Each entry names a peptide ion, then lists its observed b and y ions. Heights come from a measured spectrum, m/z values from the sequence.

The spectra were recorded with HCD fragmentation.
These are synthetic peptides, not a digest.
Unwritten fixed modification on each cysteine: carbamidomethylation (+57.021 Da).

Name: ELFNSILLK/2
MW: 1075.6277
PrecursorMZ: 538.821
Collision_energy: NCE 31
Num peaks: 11
147.113 42 y(1)
243.134 23 b(2)
260.197 33 y(2)
373.281 49 y(3)
390.202 3 b(3)
417.758 7 y(7)^2
486.365 11 y(4)
573.397 42 y(5)
687.440 74 y(6)
834.508 100 y(7)
947.592 3 y(8)

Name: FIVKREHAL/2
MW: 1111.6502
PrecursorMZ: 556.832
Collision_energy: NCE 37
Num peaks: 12
132.102 4 y(1)
203.139 6 y(2)
261.160 21 b(2)
340.198 4 y(3)
426.756 19 y(7)^2
455.767 11 b(7)^2
483.298 8 y(8)^2
491.285 7 b(8)^2
625.342 16 y(5)
753.437 44 y(6)
852.505 100 y(7)
965.589 12 y(8)

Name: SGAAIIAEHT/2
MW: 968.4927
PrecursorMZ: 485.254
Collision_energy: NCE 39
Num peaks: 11
120.066 2 y(1)
145.061 66 b(2)
216.098 100 b(3)
257.124 60 y(2)
287.135 35 b(4)
386.167 9 y(3)
400.219 3 b(5)
457.204 17 y(4)
570.288 14 y(5)
683.372 4 y(6)
754.409 2 y(7)

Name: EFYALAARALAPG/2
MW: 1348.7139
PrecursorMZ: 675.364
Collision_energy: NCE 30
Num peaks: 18
173.092 100 y(2)
244.129 20 y(3)
277.118 14 b(2)
440.182 6 b(3)
461.743 2 b(8)^2
497.261 3 b(9)^2
511.219 4 b(4)
584.352 5 y(6)
624.303 2 b(5)
655.389 12 y(7)
726.426 28 y(8)
839.510 18 y(9)
910.547 15 y(10)
922.478 3 b(8)
993.515 6 b(9)
1073.610 9 y(11)
1106.599 21 b(10)
1177.636 52 b(11)

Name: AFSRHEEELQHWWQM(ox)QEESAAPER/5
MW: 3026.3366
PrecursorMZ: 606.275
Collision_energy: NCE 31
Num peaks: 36
175.119 24 y(1)
201.111 23 y(3)^2
219.113 4 b(2)
236.629 7 y(4)^2
300.156 3 b(5)^2
304.162 6 y(2)
364.677 5 b(6)^2
401.214 100 y(3)
429.199 4 b(7)^2
455.550 3 b(11)^3
462.246 3 b(4)
472.251 61 y(4)
493.720 9 b(8)^2
517.576 4 b(12)^3
543.289 42 y(5)
550.262 7 b(9)^2
579.602 13 b(13)^3
599.305 6 b(5)
614.291 13 b(10)^2
622.289 37 b(14)^3
630.321 82 y(6)
671.300 17 b(15)^3
682.821 26 b(11)^2
713.987 5 b(16)^3
757.001 5 b(17)^3
759.363 43 y(7)
767.339 4 y(18)^3
775.860 26 b(12)^2
868.900 37 b(13)^2
888.406 6 y(8)
932.929 53 b(14)^2
1006.447 20 b(15)^2
1070.476 7 b(16)^2
1099.517 3 b(9)
1227.575 5 b(10)
1364.634 3 b(11)

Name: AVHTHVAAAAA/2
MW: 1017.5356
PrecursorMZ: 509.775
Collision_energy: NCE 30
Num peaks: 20
161.092 26 y(2)
171.113 3 b(2)
232.129 5 y(3)
303.166 2 y(4)
308.172 2 b(3)
323.177 12 b(6)^2
358.696 37 b(7)^2
394.214 100 b(8)^2
409.219 3 b(4)
424.722 3 y(9)^2
429.733 76 b(9)^2
465.251 16 b(10)^2
474.257 5 y(10)^2
546.278 11 b(5)
645.347 12 b(6)
716.384 12 b(7)
787.421 24 b(8)
848.437 3 y(9)
858.458 23 b(9)
929.495 2 b(10)

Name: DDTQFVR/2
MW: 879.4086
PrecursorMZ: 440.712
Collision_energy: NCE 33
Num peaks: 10
175.119 76 y(1)
231.061 38 b(2)
274.187 27 y(2)
325.685 2 y(5)^2
332.109 5 b(3)
421.256 100 y(3)
549.314 67 y(4)
607.236 2 b(5)
650.362 71 y(5)
765.389 5 y(6)

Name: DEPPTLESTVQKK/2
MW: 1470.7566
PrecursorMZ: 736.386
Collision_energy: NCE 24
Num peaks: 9
245.077 4 b(2)
342.130 2 b(3)
614.351 100 y(11)^2
678.872 5 y(12)^2
690.414 2 y(6)
819.457 2 y(7)
932.541 1 y(8)
1130.642 6 y(10)
1227.694 2 y(11)

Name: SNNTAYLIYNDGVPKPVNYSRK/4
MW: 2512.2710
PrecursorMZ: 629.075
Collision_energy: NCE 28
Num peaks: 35
147.113 3 y(1)
202.082 25 b(2)
277.158 15 y(4)^2
316.125 5 b(3)
363.545 2 y(9)^3
390.246 6 y(3)
417.173 7 b(4)
432.240 10 y(7)^2
453.917 1 y(12)^3
488.210 7 b(5)
491.932 6 y(13)^3
496.288 3 y(8)^2
544.814 83 y(9)^2
546.286 15 y(14)^3
553.309 4 y(4)
583.981 3 y(15)^3
594.348 7 y(10)^2
621.676 4 y(16)^3
622.859 55 y(11)^2
651.273 14 b(6)
667.352 5 y(5)
676.030 5 y(17)^3
680.373 55 y(12)^2
737.394 90 y(13)^2
764.357 21 b(7)
818.926 100 y(14)^2
863.473 35 y(7)
875.468 40 y(15)^2
877.441 13 b(8)
932.010 15 y(16)^2
991.568 1 y(8)
1013.541 8 y(17)^2
1040.505 1 b(9)
1049.060 2 y(18)^2
1088.621 27 y(9)

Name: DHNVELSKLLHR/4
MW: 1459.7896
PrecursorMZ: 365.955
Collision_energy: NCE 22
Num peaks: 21
156.593 1 y(2)^2
175.119 7 y(1)
251.829 2 y(6)^3
253.093 23 b(2)
289.524 11 y(7)^3
298.127 3 b(5)^2
312.178 10 y(2)
333.724 13 y(5)^2
365.561 4 y(9)^3
367.136 45 b(3)
377.240 63 y(6)^2
425.262 19 y(3)
433.782 100 y(7)^2
466.204 58 b(4)
498.303 20 y(8)^2
518.775 1 b(9)^2
538.346 25 y(4)
595.247 22 b(5)
666.441 5 y(5)
708.331 1 b(6)
753.473 4 y(6)

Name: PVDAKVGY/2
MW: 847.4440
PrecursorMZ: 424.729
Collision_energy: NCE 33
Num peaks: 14
182.081 75 y(1)
197.128 56 b(2)
239.103 45 y(2)
305.682 5 b(6)^2
312.155 46 b(3)
334.192 7 b(7)^2
338.171 14 y(3)
383.193 32 b(4)
466.266 48 y(4)
511.287 16 b(5)
537.303 55 y(5)
610.356 8 b(6)
652.330 100 y(6)
751.398 54 y(7)

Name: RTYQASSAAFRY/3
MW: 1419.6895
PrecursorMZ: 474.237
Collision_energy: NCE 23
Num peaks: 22
182.081 33 y(1)
258.156 4 b(2)
275.143 38 b(4)^2
278.648 5 y(4)^2
310.661 26 b(5)^2
314.166 8 y(5)^2
338.182 4 y(2)
354.177 17 b(6)^2
357.682 12 y(6)^2
401.198 9 y(7)^2
421.219 16 b(3)
485.251 54 y(3)
549.278 69 b(4)
556.288 100 y(4)
620.315 93 b(5)
627.325 63 y(5)
707.347 28 b(6)
714.357 91 y(6)
794.379 22 b(7)
801.389 41 y(7)
865.416 12 b(8)
872.426 11 y(8)

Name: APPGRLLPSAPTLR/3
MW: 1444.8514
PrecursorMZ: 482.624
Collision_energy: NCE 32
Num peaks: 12
169.097 5 b(2)
175.119 3 y(1)
243.655 2 y(4)^2
371.216 2 y(7)^2
486.303 6 y(4)
557.341 2 y(5)
590.862 3 y(11)^2
639.388 100 y(12)^2
644.373 3 y(6)
687.914 4 y(13)^2
705.441 2 b(7)
741.425 8 y(7)